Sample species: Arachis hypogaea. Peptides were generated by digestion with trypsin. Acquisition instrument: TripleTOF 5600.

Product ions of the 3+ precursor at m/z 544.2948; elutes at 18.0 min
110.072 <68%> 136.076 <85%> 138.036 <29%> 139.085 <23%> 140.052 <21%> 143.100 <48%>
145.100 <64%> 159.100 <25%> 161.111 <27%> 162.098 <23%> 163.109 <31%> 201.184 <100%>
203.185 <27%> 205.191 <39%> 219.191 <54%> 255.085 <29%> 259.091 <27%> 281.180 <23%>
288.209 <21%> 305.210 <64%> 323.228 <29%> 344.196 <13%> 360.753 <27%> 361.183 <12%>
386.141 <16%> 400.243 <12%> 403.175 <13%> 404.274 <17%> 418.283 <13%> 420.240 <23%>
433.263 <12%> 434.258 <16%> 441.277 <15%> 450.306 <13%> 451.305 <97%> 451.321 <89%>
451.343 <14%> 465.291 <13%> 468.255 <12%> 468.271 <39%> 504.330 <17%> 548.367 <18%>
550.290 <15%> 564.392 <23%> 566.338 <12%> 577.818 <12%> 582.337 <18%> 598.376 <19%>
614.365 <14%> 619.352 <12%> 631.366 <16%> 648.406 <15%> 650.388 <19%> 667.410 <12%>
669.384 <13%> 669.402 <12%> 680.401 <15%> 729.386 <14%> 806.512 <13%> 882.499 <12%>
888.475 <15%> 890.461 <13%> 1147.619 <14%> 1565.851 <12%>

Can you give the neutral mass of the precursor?
1629.863 Da, which is the difference m/z − 1.00728 multiplied by 3.

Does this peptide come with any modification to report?
Yes, the peptide bears an iTRAQ 8-plex tag on the N-terminus and an iTRAQ 8-plex tag on K8.

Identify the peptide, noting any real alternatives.
(itraq8)-YISYGEYK(itraq8)
Match probability: 99%
Competing matches: none found

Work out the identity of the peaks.
451.321 = y(1), 136.076 = imm Y, 305.210 = intact tag, 468.271 = b(1), 650.388 = b(3)-18, 582.337 = y(7)^2+, 888.475 = b(5), 614.365 = y(2)

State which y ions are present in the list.
y1, y2 and y7.

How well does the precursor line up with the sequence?
The calculated m/z is 544.3027, so the error is -14.6 ppm.

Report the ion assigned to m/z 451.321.
The peak at m/z 451.321 is the ion y(1), which here means the last residue (K), charge 1+.

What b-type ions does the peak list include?
b1 and b5.